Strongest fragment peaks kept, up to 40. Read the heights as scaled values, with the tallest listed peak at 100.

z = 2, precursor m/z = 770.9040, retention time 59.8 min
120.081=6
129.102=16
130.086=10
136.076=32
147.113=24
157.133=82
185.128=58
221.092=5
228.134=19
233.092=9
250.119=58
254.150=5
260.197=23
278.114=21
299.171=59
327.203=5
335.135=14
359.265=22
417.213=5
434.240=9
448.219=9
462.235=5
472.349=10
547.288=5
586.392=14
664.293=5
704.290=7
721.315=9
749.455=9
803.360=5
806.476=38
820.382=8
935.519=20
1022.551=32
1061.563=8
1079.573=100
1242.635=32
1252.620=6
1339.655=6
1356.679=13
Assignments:
- 147.113: y1
- 260.197: y2
- 359.265: y3
- 472.349: y4
- 586.392: y5
- 749.455: y6
- 806.476: y7
- 935.519: y8
- 1022.551: y9
- 1079.573: y10
- 1242.635: y11
- 1356.679: y12
- 185.128: b2
- 299.171: b3
- 462.235: b4
- 129.102: y1-H2O
- 130.086: y1-NH3
- 1061.563: y10-H2O
- 1339.655: y12-NH3
- 157.133: a2
- 434.240: a4
- 221.092: internal YG
- 228.134: internal LN
- 250.119: internal NY-CO
- 278.114: internal NY
- 327.203: internal NIV
- 335.135: internal NYG
- 448.219: internal LNYG
- 136.076: imm Y
Candidates: {"ALNYGSEGYNIVLK": "99%"}
Chemical formula: C70H109N17O22 | Mass error: +0.1 ppm | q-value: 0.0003 | Measured neutral mass: 1539.793 Da

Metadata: Protein digestion was performed with trypsin. Spectra were recorded on Orbitrap Exploris 480 using HCD fragmentation.